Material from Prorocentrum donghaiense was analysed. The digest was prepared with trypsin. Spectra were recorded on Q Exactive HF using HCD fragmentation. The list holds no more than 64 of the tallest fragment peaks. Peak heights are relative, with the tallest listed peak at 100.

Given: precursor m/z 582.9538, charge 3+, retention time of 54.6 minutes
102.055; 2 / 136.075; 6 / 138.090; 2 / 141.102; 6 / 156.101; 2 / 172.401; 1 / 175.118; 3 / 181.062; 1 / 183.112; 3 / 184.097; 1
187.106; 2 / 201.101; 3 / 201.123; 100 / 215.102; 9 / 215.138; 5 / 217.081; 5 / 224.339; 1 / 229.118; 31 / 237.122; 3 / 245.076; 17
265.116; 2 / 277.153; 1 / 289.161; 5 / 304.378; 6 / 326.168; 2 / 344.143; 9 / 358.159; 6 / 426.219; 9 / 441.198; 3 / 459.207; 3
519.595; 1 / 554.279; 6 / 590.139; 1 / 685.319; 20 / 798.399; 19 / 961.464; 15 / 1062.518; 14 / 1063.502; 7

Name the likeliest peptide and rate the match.
DLVDELTYIMQHNR
Assignment confidence: 0.99

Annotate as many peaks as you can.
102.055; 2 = immonium E / 136.075; 6 = immonium Y / 138.090; 2 = unassigned / 141.102; 6 = unassigned / 156.101; 2 = unassigned / 172.401; 1 = unassigned / 175.118; 3 = y1 / 181.062; 1 = unassigned / 183.112; 3 = unassigned / 184.097; 1 = unassigned
187.106; 2 = int. VD-28 / 201.101; 3 = unassigned / 201.123; 100 = a2 / 215.102; 9 = int. VD / 215.138; 5 = int. LT / 217.081; 5 = int. DE-28 / 224.339; 1 = unassigned / 229.118; 31 = b2 / 237.122; 3 = int. TY-28 / 245.076; 17 = int. DE
265.116; 2 = int. TY / 277.153; 1 = int. YI / 289.161; 5 = y2 / 304.378; 6 = unassigned / 326.168; 2 = unassigned / 344.143; 9 = int. VDE / 358.159; 6 = int. DEL / 426.219; 9 = y3 / 441.198; 3 = unassigned / 459.207; 3 = int. DELT
519.595; 1 = unassigned / 554.279; 6 = y4 / 590.139; 1 = unassigned / 685.319; 20 = y5 / 798.399; 19 = y6 / 961.464; 15 = y7 / 1062.518; 14 = unassigned / 1063.502; 7 = unassigned

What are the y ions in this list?
y1, y2, y3, y4, y5, y6 and y7.